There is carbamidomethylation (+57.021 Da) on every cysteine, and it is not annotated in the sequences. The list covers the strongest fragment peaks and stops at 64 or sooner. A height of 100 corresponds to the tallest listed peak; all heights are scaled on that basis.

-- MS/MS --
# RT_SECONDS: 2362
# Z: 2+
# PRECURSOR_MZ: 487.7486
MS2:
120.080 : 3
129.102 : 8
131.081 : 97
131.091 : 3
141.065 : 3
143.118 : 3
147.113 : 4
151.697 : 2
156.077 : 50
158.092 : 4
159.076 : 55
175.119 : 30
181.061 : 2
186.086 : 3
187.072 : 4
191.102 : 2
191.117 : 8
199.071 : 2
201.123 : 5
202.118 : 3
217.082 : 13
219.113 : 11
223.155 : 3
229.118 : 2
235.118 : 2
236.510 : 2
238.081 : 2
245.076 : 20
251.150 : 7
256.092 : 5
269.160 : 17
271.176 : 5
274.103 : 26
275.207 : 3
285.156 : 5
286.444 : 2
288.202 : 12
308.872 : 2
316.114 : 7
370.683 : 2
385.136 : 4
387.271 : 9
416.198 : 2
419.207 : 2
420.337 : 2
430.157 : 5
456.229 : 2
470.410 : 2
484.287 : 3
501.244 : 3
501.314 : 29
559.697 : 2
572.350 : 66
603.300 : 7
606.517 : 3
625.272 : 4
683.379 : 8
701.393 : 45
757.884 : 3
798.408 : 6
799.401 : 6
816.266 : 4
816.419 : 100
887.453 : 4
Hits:
- SADEANVLR	0.99
Modifications: none
Monoisotopic mass: 973.4829 Da
Mass error: -0.2 ppm
Backbone bonds with an ion: 8 of 8
Source protein: Nucleolar MIF4G domain-containing protein 1 (NOM1, Q5C9Z4)
Residues: 834-842
Observed mass: 973.483 Da
Residues whose order the peaks leave open: none
Peak assignments: 816.419 [y7] | 131.081 [a2] | 572.350 [y5] | 159.076 [b2] | 701.393 [y6] | 175.119 [y1] | 501.314 [y4] | 274.103 [b3] | 245.076 [internal DE] | 217.082 [internal DE-CO] | 288.202 [y2] | 387.271 [y3] | 683.379 [y6-H2O] | 316.114 [internal ADE] | 798.408 [y7-H2O] | 799.401 [y7-NH3] | 271.176 [y2-NH3] | 256.092 [b3-H2O] | 285.156 [internal ANV] | 430.157 [internal DEAN] | 887.453 [y8] | 385.136 [b4-H2O] | 158.092 [y1-NH3] | 187.072 [internal AD] | 484.287 [y4-NH3] | 141.065 [b2-H2O] | 186.086 [internal AN]

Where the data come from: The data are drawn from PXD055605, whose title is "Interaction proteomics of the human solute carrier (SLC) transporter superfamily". Organism(s): Homo sapiens. Recorded for this sample: strain: HEK 293 Jump In T-REx; material: cells; genotype: overexpression of strep-HA-tagged SLC15A3; treatment: doxycycline induction; dose: 1 µg/mL doxycycline; time: 24 h induction; medium: high-glucose DMEM with 10% FBS; extract: StrepTactin affinity purification. Proteolytic enzyme: trypsin. Run on Q Exactive, fragmented with HCD.